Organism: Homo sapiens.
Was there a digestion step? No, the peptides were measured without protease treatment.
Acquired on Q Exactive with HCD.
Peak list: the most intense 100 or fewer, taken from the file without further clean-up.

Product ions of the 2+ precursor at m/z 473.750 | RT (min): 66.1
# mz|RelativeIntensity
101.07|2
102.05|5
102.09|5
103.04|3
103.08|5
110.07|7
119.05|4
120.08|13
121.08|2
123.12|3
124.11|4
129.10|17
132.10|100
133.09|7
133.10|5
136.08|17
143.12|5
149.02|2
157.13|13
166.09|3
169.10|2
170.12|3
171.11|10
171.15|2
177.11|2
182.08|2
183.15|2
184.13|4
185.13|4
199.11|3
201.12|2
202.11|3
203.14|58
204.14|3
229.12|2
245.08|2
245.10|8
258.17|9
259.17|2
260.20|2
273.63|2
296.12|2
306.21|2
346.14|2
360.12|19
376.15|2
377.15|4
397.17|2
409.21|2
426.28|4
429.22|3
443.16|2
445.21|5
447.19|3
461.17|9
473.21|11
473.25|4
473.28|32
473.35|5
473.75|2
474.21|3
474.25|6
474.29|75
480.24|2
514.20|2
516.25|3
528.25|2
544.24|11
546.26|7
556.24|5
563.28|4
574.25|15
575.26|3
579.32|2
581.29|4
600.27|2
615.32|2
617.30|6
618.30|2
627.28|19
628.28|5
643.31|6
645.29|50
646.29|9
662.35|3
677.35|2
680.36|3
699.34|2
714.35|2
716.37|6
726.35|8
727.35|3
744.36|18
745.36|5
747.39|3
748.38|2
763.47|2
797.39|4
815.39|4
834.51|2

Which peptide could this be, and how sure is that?
TPM(+15.99)DLAVAL
P(correct): 0.99
Next best: none

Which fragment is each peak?
132.10 → y1
203.14 → y2
199.11 → b2
346.14 → b3
461.17 → b4
574.25 → b5
645.29 → b6
744.36 → b7
815.39 → b8
185.13 → y2-H2O
397.17 → b4-CH4SO
443.16 → b4-H2O
556.24 → b5-H2O
581.29 → b6-CH4SO
627.28 → b6-H2O
680.36 → b7-CH4SO
726.35 → b7-H2O
797.39 → b8-H2O
171.11 → a2
546.26 → a5
617.30 → a6
716.37 → a7
473.75 → p(2+)
201.12 → internal DL-CO
229.12 → internal DL
245.10 → internal PM(+15.99)
360.12 → internal PM(+15.99)D
376.15 → internal M(+15.99)DL
447.19 → internal M(+15.99)DLA
473.21 → internal PM(+15.99)DL
544.24 → internal PM(+15.99)DLA
643.31 → internal PM(+15.99)DLAV
133.10 → y1 iso1
204.14 → y2 iso1
575.26 → b5 iso1
618.30 → a6 iso1
628.28 → b6-H2O iso1
646.29 → b6 iso1
727.35 → b7-H2O iso1
745.36 → b7 iso1

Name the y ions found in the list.
y1 and y2.

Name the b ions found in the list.
b2, b3, b4, b5, b6, b7 and b8.